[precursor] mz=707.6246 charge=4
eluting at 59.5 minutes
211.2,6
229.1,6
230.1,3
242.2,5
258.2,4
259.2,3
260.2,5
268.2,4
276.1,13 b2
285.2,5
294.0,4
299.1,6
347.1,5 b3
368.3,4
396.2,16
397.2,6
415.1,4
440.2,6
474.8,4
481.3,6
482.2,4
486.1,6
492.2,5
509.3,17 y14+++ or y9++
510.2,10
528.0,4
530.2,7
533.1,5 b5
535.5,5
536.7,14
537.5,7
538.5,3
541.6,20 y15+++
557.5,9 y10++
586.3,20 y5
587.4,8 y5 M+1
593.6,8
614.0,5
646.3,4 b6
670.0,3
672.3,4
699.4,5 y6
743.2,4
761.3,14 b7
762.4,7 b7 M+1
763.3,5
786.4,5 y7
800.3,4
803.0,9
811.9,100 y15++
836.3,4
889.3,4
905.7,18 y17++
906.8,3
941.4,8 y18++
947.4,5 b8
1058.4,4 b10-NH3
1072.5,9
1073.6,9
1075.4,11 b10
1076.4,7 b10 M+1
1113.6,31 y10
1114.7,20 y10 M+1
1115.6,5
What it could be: {"FQAGELDWAGMPLGQLPTESLPTLKK": "99%"}
Modifications: none
Theoretical neutral mass: 2826.4626 Da
Precursor mass error: +2.4 ppm
Intensity explained: 58%
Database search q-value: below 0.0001
Protein match: Oligopeptide-binding protein OppA (oppA, P24141)
Residues: 263-288
Neutral mass: 2826.469 Da
Order not fixed by the main ion series: F1-Q2, G4-E5, P12-L16, P17-E19, P22-K26

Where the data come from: The sample is from Bacillus subtilis subsp. subtilis NCIB 3610 = ATCC 6051 = DSM 10. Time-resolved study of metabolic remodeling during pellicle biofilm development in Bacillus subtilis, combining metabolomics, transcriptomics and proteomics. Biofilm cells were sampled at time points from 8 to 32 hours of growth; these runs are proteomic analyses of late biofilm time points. Sample details: strain: NCIB 3610; material: pellicle biofilm cells; time: 32 h. Protease: trypsin. Fragmented using HCD. Fragment tolerance: 0.5 m/z.